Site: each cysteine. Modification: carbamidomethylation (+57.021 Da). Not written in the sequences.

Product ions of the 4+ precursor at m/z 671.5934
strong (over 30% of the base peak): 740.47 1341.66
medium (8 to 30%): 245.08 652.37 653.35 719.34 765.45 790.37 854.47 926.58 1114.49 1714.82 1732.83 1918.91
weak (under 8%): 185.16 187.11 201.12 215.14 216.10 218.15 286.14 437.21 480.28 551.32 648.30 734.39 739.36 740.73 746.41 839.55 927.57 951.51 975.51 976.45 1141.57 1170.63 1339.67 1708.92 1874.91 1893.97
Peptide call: KPDGSYAAWIDRPSSTWLTAYVAK (prob. 90%)
Elemental formula: C124H183N31O36; Bond coverage: 10 of 23; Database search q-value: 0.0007; Protein: Complement C3a.1 precursor (c3a.1, A0A8M1P7C1); Protein positions: 1044-1067; Taxon: Danio rerio; Measured neutral mass: 2682.344 Da; Residues whose order the peaks leave open: K1-Y6, I10-T16, Y21-V22, A23-K24
Explained peaks:
* 201.12 = y2-NH3
* 218.15 = y2
* 480.28 = y4
* 551.32 = y5
* 648.30 = b6
* 652.37 = y6
* 653.35 = y12-H2O²⁺
* 719.34 = b7
* 765.45 = y7
* 790.37 = b8
* 854.47 = y15²⁺
* 976.45 = b9
* 1714.82 = b16-H2O
* 1732.83 = b16
* 1893.97 = y16
* 1918.91 = b17

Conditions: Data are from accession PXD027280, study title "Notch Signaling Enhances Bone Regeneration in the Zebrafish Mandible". The sample was sourced from Danio rerio. Sample details: material: regenerating mandible tissue. Peptides were produced with trypsin as the protease. Tandem mass spectra were obtained on Q Exactive HF. Fragment m/z values are singly charged equivalents where a charge could be assigned, and as recorded otherwise.